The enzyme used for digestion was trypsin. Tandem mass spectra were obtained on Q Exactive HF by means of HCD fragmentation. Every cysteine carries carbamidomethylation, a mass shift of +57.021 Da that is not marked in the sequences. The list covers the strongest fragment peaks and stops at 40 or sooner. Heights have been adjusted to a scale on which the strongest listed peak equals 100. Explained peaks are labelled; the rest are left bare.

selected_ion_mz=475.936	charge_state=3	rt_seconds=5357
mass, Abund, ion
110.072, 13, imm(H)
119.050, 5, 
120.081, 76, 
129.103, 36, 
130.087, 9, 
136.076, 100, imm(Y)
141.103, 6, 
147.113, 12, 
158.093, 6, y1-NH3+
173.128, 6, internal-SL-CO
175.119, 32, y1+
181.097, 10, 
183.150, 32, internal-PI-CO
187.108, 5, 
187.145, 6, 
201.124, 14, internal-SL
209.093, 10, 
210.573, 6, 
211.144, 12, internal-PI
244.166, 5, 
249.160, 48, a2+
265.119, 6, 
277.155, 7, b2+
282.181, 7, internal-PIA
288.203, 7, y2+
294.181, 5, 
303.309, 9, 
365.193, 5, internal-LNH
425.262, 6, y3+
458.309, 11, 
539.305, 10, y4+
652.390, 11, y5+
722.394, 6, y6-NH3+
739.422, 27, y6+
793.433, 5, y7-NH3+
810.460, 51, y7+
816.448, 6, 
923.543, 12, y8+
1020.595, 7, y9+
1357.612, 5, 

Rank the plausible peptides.
LYEPIASLNHLR
Conf.: 99%
Other contenders: none

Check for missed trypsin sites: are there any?
Zero.